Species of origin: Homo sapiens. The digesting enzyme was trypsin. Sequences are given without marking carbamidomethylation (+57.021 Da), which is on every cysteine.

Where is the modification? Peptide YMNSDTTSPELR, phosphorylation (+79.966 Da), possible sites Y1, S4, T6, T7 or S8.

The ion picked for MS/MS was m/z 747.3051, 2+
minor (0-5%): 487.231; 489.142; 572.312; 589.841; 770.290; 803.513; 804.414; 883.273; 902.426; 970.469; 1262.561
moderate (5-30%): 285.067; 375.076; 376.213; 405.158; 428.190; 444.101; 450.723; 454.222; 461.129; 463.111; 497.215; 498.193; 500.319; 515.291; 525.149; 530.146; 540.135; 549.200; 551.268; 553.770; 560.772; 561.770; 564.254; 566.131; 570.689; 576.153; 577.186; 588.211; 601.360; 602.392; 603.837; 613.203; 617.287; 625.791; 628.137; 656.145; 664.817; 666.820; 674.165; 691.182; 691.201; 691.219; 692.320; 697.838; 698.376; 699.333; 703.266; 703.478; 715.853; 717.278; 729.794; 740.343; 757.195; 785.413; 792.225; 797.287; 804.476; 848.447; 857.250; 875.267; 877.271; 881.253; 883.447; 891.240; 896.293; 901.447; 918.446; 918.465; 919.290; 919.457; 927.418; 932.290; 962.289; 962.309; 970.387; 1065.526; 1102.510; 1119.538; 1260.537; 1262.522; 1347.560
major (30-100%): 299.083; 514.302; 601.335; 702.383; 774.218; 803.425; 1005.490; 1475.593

There is a fit between b2 at 375.076, y9 at 1005.490 and y10 at 1119.538 and Y1, and none between b2 at 375.076, y9 at 1005.490 and y10 at 1119.538 and S4. b5 at 691.182, y7 at 803.425 and y9 at 1005.490 will fit Y1 but will not fit T6. The modification must be on Y1, not on T7, to fit y6 at 702.383, y7 at 803.425 and y9 at 1005.490. The modification lies on Y1, hence Y[Phospho]MNSDTTSPELR.

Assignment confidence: 99%
Matched peaks:
514.30	y4
601.34	y5
702.38	y6
803.43	y7
918.45	y8
1005.49	y9
1119.54	y10
625.79	y11++
375.08	b2
576.15	b4
691.18	b5
792.23	b6
785.41	y7-H2O
450.72	y8-H2O++
1102.51	y10-NH3
551.27	y10-H2O++
674.17	b5-NH3
774.22	b6-H2O
875.27	b7-H2O
962.29	b8-H2O
461.13	a3